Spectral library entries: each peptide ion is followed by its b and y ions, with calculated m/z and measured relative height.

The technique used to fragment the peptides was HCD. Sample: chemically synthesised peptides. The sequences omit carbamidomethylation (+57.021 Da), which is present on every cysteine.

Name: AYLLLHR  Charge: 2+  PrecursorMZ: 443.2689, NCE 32
175.1190 28 y1
235.1077 59 b2
269.6766 6 y4^2
312.1779 19 y2
326.2187 11 y5^2
348.1918 17 b3
407.7503 5 y6^2
425.2619 63 y3
461.2758 1 b4
538.3460 97 y4
651.4301 100 y5
814.4934 6 y6

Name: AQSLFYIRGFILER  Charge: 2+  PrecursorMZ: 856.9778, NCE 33
175.1190 100 y1
200.1030 42 b2
287.1350 52 b3
304.1616 7 y2
400.2191 19 b4
417.2456 8 y3
445.7640 3 y7^2
530.3297 6 y4
547.2875 3 b5
583.8376 6 y9^2
657.3719 8 y10^2
677.3981 4 y5
710.3508 4 b6
713.9139 9 y11^2
734.4196 41 y6
757.4299 13 y12^2
821.4592 5 y13^2
979.5359 14 b8
1036.5575 3 b9
1166.6681 3 y9
1183.6259 10 b10
1296.7100 57 b11
1313.7365 4 y10
1409.7939 25 b12
1513.8525 3 y12
1538.8365 56 b13

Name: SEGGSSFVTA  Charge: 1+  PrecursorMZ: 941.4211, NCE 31
191.1026 59 y2
217.0819 61 b2
274.1034 53 b3
290.1711 22 y3
331.1248 98 b4
418.1569 100 b5
505.1889 37 b6
652.2573 63 b7
751.3257 20 b8
852.3734 12 b9